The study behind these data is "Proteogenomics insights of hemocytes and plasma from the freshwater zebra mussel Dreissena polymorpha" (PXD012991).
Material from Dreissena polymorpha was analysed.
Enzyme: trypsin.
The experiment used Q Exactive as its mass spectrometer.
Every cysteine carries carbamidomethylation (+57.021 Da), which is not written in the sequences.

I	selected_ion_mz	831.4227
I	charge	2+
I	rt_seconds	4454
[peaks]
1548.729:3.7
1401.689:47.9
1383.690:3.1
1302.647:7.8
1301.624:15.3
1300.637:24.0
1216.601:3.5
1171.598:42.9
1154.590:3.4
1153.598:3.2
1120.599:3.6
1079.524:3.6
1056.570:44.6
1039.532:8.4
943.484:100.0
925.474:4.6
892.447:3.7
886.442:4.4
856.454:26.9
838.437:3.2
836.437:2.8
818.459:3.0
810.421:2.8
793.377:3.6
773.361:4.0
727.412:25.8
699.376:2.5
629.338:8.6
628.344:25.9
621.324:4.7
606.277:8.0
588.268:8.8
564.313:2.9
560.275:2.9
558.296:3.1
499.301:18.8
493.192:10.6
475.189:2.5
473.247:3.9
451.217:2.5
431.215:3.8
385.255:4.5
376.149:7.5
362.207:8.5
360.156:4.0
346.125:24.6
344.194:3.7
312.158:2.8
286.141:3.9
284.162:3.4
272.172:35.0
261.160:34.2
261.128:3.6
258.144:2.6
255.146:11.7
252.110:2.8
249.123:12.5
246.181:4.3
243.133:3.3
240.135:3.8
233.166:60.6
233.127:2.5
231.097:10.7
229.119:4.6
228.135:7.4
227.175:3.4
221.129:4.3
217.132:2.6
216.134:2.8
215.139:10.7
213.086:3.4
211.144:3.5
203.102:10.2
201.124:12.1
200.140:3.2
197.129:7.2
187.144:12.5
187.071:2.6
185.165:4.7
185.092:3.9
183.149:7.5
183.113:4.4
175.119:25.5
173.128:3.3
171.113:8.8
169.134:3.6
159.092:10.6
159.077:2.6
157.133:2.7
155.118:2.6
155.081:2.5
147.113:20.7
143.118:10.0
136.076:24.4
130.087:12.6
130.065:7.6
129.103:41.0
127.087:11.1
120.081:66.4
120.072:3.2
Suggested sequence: IFTEDLSEVENLPR
Match probability: 99%
Close rivals: none
Calculated mass: 1660.8308 Da; Error: +0.0 ppm; Cleavages seen: 12 of 13; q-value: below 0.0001; Taxon: Dreissena polymorpha; Stretches of unproven order: I1-F2
Peak labels:
175.119,y1
272.172,y2
385.255,y3
499.301,y4
628.344,y5
727.412,y6
856.454,y7
943.484,y8
1056.570,y9
1171.598,y10
1300.637,y11
1401.689,y12
261.160,b2
362.207,b3
606.277,b5
255.146,y2-NH3
838.437,y7-H2O
925.474,y8-H2O
344.194,b3-H2O
588.268,b5-H2O
233.166,a2
173.128,int(LS-CO)
183.113,int(LS-H2O)
183.149,int(LP-CO)
200.140,int(NL-CO)
201.124,int(LS)
203.102,int(TE-CO)
211.144,int(LP)
213.086,int(TE-H2O)
221.129,int(FT-CO)
228.135,int(NL)
229.119,int(DL)
231.097,int(TE)
249.123,int(FT)
346.125,int(TED)
493.192,int(FTED)
120.081,immonium F